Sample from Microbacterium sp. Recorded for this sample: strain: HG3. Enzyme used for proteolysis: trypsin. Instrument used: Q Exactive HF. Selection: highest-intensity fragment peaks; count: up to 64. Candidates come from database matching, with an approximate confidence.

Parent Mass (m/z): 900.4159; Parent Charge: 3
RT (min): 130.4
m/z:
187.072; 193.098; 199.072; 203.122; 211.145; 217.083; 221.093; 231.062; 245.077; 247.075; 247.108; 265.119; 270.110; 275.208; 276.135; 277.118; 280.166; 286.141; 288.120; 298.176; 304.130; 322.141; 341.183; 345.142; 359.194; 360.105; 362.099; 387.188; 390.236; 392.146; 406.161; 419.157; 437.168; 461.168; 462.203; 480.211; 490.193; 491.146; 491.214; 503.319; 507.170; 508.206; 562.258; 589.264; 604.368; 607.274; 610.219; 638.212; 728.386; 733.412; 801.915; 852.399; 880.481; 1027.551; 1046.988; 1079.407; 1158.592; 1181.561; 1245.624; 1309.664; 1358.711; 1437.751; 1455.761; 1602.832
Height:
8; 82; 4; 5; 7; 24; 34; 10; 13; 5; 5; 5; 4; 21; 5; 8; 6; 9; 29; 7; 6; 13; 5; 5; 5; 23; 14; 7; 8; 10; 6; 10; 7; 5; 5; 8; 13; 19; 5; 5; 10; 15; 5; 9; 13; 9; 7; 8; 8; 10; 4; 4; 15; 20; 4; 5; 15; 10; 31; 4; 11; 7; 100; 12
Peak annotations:
275.208: y2+
390.236: y3+
503.319: y4+
604.368: y5+
733.412: y6+
880.481: y7+
1027.551: y8+
1158.592: y9+
1245.624: y10+
1358.711: y11+
1455.761: y12+
728.386: y12++
1602.832: y13+
801.915: y13++
1046.988: y17++
221.093: b2+
322.141: b3+
437.168: b4+
508.206: b5+
607.274: b6+
1437.751: y12-H2O+
304.130: b3-H2O+
419.157: b4-H2O+
490.193: b5-H2O+
589.264: b6-H2O+
1079.407: b10-H2O+
193.098: a2+
480.211: a5+
187.072: int(DA)
199.072: int(TD-H2O)
211.145: int(PL)
217.083: int(TD)
231.062: int(DD)
245.077: int(DE)
247.075: int(MD)
247.108: int(YT-H2O)
265.119: int(YT)
270.110: int(TDA-H2O)
277.118: int(EF)
280.166: int(PLS-H2O)
286.141: int(DAV)
288.120: int(TDA)
298.176: int(PLS)
360.105: int(DDE)
387.188: int(TDAV)
392.146: int(DEF)
461.168: int(VMDD)
491.146: int(MDDE)
507.170: int(DDEF)
Top candidate: GYTDAVMDDEFPLSMFFETLDKK, probability 0.99
Molecular formula: C122H179N25O40S2; Matched intensity: 89%; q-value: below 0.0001; Precursor neutral mass: 2698.226 Da